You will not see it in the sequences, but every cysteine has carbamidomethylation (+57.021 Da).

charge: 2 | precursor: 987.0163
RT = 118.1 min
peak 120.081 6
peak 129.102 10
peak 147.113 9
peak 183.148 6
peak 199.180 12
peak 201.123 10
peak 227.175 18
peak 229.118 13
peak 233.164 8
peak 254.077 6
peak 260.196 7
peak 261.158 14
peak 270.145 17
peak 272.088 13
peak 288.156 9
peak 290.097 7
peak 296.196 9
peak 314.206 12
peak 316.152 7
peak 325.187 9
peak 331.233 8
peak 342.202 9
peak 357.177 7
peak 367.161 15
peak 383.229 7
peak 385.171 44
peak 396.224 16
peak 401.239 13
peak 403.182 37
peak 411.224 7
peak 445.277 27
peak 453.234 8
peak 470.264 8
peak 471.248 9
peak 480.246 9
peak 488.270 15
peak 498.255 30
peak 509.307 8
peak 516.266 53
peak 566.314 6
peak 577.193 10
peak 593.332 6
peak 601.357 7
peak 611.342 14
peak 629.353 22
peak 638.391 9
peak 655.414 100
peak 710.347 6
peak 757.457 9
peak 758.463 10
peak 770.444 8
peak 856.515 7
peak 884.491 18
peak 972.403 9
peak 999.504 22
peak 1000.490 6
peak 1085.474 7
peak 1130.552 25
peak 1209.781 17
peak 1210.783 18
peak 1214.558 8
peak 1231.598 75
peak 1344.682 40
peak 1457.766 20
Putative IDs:
1) IDSSLLITMDNDPINALK 0.99
Matched intensity: 74%; Cleavages seen: 15 of 17; Source protein: Response regulatory domain-containing protein (HCBAA847_0372, A0AAI8QGD2); Protein positions: 378-395; Protein's organism: Helicobacter cinaedi; Precursor neutral mass: 1972.018 Da
Peak identities: y1-H2O 129.102, y1 147.113, internal-LL-CO 199.180, a2 201.123, internal-LL 227.175, b2 229.118, y2 260.196, internal-DSS-H2O 272.088, a3 288.156, internal-DSS 290.097, y3-NH3 314.206, b3 316.152, internal-PIN 325.187, y3 331.233, b4-H2O 385.171, internal-PINA 396.224, internal-SSLL 401.239, b4 403.182, y4 445.277, a5 488.270, b5-H2O 498.255, internal-PINAL 509.307, b5 516.266, a6 601.357, b6-H2O 611.342, b6 629.353, y6-NH3 638.391, y6 655.414, y7 770.444, y8 884.491, y9 999.504, y10 1130.552, y11 1231.598, y12 1344.682, y13 1457.766

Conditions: The biological material was derived from Helicobacter cinaedi CCUG 18818 = ATCC BAA-847. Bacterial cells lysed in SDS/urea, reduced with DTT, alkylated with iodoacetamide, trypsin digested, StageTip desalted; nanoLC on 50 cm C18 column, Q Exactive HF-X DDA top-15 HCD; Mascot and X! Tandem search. The sample: strain: ATCC BAA-847. Protein digestion was performed with trypsin.